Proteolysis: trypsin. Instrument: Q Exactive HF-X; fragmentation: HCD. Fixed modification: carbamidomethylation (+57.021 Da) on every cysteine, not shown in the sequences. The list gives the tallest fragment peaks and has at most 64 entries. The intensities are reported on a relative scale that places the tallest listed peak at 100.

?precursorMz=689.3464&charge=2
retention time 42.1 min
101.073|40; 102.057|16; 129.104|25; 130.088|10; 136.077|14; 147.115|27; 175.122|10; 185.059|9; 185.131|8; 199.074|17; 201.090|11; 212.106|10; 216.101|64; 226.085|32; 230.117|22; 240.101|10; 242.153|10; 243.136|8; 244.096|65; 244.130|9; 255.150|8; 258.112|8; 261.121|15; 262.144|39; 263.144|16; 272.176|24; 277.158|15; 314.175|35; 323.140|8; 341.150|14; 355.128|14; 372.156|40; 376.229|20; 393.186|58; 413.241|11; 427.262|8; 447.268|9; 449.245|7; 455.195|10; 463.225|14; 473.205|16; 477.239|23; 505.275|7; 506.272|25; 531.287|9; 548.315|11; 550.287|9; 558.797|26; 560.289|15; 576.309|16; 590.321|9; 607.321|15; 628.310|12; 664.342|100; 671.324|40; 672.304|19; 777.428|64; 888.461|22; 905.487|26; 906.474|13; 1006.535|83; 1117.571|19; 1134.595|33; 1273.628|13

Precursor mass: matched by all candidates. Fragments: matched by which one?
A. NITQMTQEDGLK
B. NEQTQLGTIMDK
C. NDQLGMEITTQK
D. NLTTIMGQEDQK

Answer: B, NEQTQLGTIMDK. Ion types: b and y; matched: 1 for A, 13 for B, 1 for C and 1 for D.

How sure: secure, 99%
Peak labels: 664.34 y6; 1006.54 y9; 244.10 b2; 216.10 a2; 777.43 y7; 393.19 y3; 372.16 b3; 101.07 Imm-Q; 262.14 y2; 1134.60 y10; 226.09 b2-H2O; 147.12 y1; 558.80 y10-H2O^2; 905.49 y8; 129.10 y1-H2O; 506.27 y4; 230.12 internal-QT; 888.46 y8-NH3; 1117.57 y10-NH3; 102.06 Imm-E; 473.21 b4; 607.32 y5; 355.13 b3-NH3; 240.10 internal-EQ-H2O; 455.20 b4-H2O; 212.11 internal-QT-H2O; 242.15 internal-QL; 130.09 y1-NH3; 244.13 y2-H2O; 258.11 internal-EQ